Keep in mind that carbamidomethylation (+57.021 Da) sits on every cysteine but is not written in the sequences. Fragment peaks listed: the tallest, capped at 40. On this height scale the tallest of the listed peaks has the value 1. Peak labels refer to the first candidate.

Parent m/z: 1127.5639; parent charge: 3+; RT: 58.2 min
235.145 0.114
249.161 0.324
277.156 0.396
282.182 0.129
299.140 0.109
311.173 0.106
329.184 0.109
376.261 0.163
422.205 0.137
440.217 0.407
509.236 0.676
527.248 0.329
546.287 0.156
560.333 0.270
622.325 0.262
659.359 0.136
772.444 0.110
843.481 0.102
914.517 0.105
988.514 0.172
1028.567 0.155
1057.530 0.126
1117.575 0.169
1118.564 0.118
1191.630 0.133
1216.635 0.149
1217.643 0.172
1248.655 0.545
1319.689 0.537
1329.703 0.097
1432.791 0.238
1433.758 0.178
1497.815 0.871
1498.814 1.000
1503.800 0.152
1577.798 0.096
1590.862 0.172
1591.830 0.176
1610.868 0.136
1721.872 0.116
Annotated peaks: y4 (546.287); y5 (659.359); y6 (772.444); y7 (843.481); y8 (914.517); y9 (1028.567); y10 (1191.630); y11 (1248.655); y12 (1319.689); y13 (1432.791); y14 (1503.800); y15 (1590.862); y16 (1721.872); b2 (277.156); b3 (440.217); b3-H2O (422.205); a2 (249.161)
Peptide matches:
#1 LYYVNGIEFAASAMEMSAIAGYNAALLAYHR (99%)
Modified residues: none | Theoretical neutral mass: 3379.6370 Da | Intensity explained: 41% | Protein: Prenylcysteine oxidase 1 (PCYOX1, H0UZ00) | Organism: Cavia porcellus

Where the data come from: Species listed for the study: Rattus norvegicus and Cavia porcellus. Experimental condition: run type: fraction series; material: cochlea (whole tissue); health: healthy; extract: SDS-PAGE in-gel trypsin digest; fraction: gel slice 4. The peptides come from proteins digested with trypsin. Acquired on Q Exactive with HCD.